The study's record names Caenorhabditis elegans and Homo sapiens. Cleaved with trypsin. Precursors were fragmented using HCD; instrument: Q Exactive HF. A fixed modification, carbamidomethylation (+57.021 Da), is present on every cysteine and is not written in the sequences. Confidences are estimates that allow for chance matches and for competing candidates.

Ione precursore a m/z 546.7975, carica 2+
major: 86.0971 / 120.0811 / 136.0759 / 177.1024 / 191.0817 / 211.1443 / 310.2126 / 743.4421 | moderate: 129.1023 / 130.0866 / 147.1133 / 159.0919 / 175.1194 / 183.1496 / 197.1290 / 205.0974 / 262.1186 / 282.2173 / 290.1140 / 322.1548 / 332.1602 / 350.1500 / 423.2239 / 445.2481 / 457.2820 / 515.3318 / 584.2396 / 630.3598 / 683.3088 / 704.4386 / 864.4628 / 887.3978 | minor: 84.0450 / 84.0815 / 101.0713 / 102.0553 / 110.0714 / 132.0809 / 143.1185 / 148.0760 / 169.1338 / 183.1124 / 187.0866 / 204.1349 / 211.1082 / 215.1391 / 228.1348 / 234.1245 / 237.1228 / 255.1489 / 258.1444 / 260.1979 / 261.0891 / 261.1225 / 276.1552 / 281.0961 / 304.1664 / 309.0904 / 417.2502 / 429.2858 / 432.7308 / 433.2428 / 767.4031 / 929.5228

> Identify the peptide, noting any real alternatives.
YWLDVQLR
Confidence in the match: near certain

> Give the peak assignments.
ion	m/z
imm Q-NH3	84.0450
imm L/I	86.0971
imm Q	101.0713
imm Y	136.0759
imm W	159.0919
y1+	175.1194
a2+	322.1548
b2+	350.1500
y4+	515.3318
y5+	630.3598
y6+	743.4421
y7+	929.5228

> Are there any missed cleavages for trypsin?
No, none.

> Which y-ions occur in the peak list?
y1, y4, y5, y6 and y7.

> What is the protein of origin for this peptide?
Pre-mRNA-splicing factor 8 homolog (prp-8, P34369, Caenorhabditis elegans), residues 1653 to 1660.

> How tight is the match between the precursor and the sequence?
With a calculated m/z of 546.7955, the error comes to +3.7 ppm.